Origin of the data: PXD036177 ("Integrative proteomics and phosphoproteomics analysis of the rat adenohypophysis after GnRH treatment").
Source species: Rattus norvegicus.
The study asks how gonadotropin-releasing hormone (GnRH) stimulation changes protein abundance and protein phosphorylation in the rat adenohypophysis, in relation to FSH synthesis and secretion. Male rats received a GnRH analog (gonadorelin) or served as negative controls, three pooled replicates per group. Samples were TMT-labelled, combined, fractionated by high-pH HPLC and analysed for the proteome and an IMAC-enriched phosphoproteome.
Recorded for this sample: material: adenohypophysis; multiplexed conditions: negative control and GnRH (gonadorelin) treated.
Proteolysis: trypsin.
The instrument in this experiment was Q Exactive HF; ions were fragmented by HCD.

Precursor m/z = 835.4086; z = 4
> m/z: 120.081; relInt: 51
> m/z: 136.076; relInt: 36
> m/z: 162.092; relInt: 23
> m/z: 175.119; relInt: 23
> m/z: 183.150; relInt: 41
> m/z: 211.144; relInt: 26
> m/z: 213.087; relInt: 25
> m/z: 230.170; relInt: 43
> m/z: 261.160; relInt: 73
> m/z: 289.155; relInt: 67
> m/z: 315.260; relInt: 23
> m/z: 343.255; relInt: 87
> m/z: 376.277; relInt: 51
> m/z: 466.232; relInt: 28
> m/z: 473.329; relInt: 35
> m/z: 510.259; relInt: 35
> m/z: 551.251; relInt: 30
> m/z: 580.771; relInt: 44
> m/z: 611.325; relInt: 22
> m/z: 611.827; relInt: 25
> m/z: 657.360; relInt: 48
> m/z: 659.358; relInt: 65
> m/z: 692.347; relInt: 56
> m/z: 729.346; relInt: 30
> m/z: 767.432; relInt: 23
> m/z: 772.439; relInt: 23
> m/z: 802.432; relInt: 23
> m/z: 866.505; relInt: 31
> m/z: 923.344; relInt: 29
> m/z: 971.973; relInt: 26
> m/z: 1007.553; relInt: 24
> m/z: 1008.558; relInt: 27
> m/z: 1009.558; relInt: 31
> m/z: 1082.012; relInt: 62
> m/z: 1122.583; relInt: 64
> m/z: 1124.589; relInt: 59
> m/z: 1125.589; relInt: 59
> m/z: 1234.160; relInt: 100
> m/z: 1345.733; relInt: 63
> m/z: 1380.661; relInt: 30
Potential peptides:
1. [TMT6plex]-VM[Oxidation]SEMLTEMVPGQEDSSDLELLQELNR (0.55)
Peak annotations:
> m/z: 120.081; relInt: 51; ion: none
> m/z: 136.076; relInt: 36; ion: none
> m/z: 162.092; relInt: 23; ion: none
> m/z: 175.119; relInt: 23; ion: y1
> m/z: 183.150; relInt: 41; ion: none
> m/z: 211.144; relInt: 26; ion: none
> m/z: 213.087; relInt: 25; ion: none
> m/z: 230.170; relInt: 43; ion: tag ion
> m/z: 261.160; relInt: 73; ion: none
> m/z: 289.155; relInt: 67; ion: none
> m/z: 315.260; relInt: 23; ion: none
> m/z: 343.255; relInt: 87; ion: none
> m/z: 376.277; relInt: 51; ion: none
> m/z: 466.232; relInt: 28; ion: none
> m/z: 473.329; relInt: 35; ion: none
> m/z: 510.259; relInt: 35; ion: none
> m/z: 551.251; relInt: 30; ion: none
> m/z: 580.771; relInt: 44; ion: none
> m/z: 611.325; relInt: 22; ion: none
> m/z: 611.827; relInt: 25; ion: none
> m/z: 657.360; relInt: 48; ion: none
> m/z: 659.358; relInt: 65; ion: y5
> m/z: 692.347; relInt: 56; ion: b4
> m/z: 729.346; relInt: 30; ion: none
> m/z: 767.432; relInt: 23; ion: none
> m/z: 772.439; relInt: 23; ion: y6
> m/z: 802.432; relInt: 23; ion: none
> m/z: 866.505; relInt: 31; ion: none
> m/z: 923.344; relInt: 29; ion: none
> m/z: 971.973; relInt: 26; ion: y17²⁺
> m/z: 1007.553; relInt: 24; ion: none
> m/z: 1008.558; relInt: 27; ion: none
> m/z: 1009.558; relInt: 31; ion: none
> m/z: 1082.012; relInt: 62; ion: none
> m/z: 1122.583; relInt: 64; ion: none
> m/z: 1124.589; relInt: 59; ion: none
> m/z: 1125.589; relInt: 59; ion: none
> m/z: 1234.160; relInt: 100; ion: none
> m/z: 1345.733; relInt: 63; ion: none
> m/z: 1380.661; relInt: 30; ion: none